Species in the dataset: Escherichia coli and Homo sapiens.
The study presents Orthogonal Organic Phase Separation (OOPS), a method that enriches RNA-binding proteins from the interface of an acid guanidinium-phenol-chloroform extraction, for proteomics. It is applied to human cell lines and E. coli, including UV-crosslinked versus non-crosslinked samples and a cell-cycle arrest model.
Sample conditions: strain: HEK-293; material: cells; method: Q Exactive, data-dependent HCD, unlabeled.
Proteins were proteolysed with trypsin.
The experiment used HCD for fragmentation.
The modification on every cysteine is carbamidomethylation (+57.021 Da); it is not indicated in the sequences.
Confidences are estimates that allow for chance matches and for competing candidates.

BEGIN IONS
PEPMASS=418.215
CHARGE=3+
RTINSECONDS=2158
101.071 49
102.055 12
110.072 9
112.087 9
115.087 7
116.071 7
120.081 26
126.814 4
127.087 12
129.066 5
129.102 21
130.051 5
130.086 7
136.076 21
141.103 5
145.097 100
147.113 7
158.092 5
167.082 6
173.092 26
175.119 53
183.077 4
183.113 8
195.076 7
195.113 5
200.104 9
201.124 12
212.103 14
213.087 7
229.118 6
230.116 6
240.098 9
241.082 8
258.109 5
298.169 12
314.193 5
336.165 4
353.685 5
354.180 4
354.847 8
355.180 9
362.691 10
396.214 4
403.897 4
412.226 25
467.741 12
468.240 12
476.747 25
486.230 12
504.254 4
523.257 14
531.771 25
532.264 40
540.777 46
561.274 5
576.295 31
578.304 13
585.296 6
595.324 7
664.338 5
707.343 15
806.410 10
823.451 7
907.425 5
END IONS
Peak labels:
* 175.119 = y1
* 298.169 = y4^2+
* 362.691 = y5^2+
* 823.451 = y6
* 412.226 = y6^2+
* 476.747 = y7^2+
* 540.777 = y8^2+
* 576.295 = y9^2+
* 173.092 = b2
* 158.092 = y1-17
* 314.193 = y2-17
* 578.304 = y4-17
* 707.343 = y5-17
* 353.685 = y5-18^2+
* 354.180 = y5-17^2+
* 806.410 = y6-17
* 467.741 = y7-18^2+
* 531.771 = y8-18^2+
* 532.264 = y8-17^2+
* 145.097 = a2
* 200.104 = AQ internal
* 201.124 = EV-28 internal
* 229.118 = EV internal
* 230.116 = QE-28 internal
* 240.098 = QE-18 internal
* 258.109 = QE internal
* 101.071 = immonium Q
* 102.055 = immonium E
* 112.087 = immonium R-17
* 136.076 = immonium Y
* 468.240 = y7-18^2+ iso1
Best match: TAQEVETYRR (confident)
Molecular formula: C52H85N17O19; Theoretical neutral mass: 1251.6208 Da; Matched intensity: 70%; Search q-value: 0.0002; Protein match: Probable ATP-dependent RNA helicase DDX5 (DDX5, P17844); Position in protein: 69-78